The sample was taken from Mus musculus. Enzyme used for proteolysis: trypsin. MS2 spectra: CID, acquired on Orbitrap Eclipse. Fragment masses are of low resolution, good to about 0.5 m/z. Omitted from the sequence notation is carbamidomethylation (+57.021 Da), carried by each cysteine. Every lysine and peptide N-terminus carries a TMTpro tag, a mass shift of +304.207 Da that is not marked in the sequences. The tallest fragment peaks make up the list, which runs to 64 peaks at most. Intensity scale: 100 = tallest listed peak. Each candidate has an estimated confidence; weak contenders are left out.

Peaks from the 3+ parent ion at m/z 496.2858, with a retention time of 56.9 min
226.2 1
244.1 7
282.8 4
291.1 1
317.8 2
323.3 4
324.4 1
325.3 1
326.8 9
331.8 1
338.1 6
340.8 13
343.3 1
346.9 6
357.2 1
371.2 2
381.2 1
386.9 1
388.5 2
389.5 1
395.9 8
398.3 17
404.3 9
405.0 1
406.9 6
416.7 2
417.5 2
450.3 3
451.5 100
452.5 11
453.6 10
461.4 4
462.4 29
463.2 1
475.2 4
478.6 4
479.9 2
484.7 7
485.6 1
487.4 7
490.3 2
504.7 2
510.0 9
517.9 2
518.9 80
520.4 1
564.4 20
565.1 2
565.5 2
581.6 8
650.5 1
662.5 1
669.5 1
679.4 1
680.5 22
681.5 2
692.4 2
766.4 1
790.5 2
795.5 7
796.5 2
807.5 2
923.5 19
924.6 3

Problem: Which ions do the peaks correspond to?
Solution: y1 451.5, b5 2+ 462.4, b3 680.5, y2 564.4, b5 923.5, b4 2+ 398.3, b3 2+ 340.8, y1 M+1 452.5, y4 2+ 404.3, b6-H2O 2+ or y6-NH3 2+ 510.0, b4 795.5, y3 2+ 346.9, y2 2+ 282.8, b5 M+1 924.6, y4 807.5, b3 M+1 681.5, b4 M+1 796.5

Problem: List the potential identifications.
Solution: M(+15.99)EVDQLK
Reliability: 99%

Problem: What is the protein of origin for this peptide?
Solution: Guanine nucleotide-binding protein G(T) subunit gamma-T1 (Gngt1, Q61012), residues 17 to 23.

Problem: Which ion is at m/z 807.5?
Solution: m/z 807.5: y4, the last 4 residues (DQLK), charge 1+.